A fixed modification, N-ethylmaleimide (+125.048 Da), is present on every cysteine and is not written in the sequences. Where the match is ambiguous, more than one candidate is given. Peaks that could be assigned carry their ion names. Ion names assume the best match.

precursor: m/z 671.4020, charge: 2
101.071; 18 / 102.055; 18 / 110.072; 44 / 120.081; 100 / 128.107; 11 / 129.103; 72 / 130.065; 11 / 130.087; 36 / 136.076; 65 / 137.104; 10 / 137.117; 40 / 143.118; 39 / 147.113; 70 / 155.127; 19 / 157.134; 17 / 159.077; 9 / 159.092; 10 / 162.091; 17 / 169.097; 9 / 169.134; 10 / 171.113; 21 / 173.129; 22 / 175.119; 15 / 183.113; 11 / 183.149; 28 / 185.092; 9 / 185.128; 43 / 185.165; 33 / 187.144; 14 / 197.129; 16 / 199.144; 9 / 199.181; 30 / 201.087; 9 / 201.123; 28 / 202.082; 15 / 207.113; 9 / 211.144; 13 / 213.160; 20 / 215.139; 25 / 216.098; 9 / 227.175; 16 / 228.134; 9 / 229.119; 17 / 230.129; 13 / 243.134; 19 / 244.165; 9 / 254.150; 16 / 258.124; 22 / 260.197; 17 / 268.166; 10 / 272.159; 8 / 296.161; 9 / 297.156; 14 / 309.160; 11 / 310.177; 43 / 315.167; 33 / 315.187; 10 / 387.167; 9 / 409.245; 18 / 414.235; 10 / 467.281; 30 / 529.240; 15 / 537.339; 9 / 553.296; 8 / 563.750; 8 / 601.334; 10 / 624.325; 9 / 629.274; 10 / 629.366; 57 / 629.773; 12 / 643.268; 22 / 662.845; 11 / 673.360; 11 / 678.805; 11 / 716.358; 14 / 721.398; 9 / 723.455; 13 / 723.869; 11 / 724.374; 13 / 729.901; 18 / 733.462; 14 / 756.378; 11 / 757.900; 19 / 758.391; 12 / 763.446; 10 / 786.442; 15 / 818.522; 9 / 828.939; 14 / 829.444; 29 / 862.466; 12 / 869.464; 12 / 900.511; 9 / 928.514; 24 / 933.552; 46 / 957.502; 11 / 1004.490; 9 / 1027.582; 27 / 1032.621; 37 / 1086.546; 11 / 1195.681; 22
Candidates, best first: unknown
Precursor neutral mass: 1340.789 Da

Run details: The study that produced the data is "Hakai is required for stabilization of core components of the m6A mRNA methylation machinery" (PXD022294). Sample origin: Drosophila melanogaster. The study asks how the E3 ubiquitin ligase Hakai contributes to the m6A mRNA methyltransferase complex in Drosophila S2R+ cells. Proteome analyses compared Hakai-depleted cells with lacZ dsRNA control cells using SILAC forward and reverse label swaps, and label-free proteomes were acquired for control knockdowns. Conditions of this sample: strain: S2R+; material: cells; silac mix: Hakai knockdown (heavy) vs lacZ control knockdown (light), forward. Proteins were digested with trypsin. Fragmentation was carried out by HCD, with Q Exactive Plus as the instrument.